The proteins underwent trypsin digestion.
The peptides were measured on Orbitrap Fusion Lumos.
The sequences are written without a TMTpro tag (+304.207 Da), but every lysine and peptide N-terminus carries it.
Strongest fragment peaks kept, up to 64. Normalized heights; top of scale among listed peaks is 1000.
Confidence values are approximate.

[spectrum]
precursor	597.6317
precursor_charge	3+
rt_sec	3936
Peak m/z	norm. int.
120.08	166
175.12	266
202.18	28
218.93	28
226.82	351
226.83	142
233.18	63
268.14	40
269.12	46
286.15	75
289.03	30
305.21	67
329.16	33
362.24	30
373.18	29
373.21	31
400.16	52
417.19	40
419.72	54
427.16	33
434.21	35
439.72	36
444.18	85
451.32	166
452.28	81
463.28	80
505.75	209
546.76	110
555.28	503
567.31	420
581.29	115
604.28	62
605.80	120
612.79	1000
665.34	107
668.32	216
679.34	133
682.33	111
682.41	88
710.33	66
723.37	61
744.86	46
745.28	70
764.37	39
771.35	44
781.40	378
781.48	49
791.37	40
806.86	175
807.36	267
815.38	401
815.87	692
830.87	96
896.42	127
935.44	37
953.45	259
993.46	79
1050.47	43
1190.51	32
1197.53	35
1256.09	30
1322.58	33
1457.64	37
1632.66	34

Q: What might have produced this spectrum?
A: FDDRGDLSFMQR
Confidence: near certain, 99%
Also possible: n/a

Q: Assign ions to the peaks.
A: [(175.12, "y_1"), (434.21, "y_3"), (581.29, "y_4"), (668.32, "y_5"), (781.40, "y_6"), (896.42, "y_7"), (953.45, "y_8"), (555.28, "y_9^2"), (612.79, "y_10^2"), (452.28, "b_1"), (567.31, "b_2"), (682.33, "b_3"), (419.72, "b_4^2"), (505.75, "b_6^2"), (605.80, "b_8^2"), (679.34, "b_9^2"), (744.86, "b_10^2"), (286.15, "y_2-17"), (417.19, "y_3-17"), (764.37, "y_6-17"), (935.44, "y_8-18"), (546.76, "y_9-17^2"), (604.28, "y_10-17^2"), (1322.58, "y_11-17"), (439.72, "b_5-17^2"), (993.46, "b_6-17"), (329.16, "internal DRG"), (444.18, "internal DDRG"), (120.08, "immonium F"), (305.21, "cleaved tag")]

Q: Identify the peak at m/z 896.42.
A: mz=896.42; ion=y_7; description=the last 7 residues (DLSFMQR), charge 1+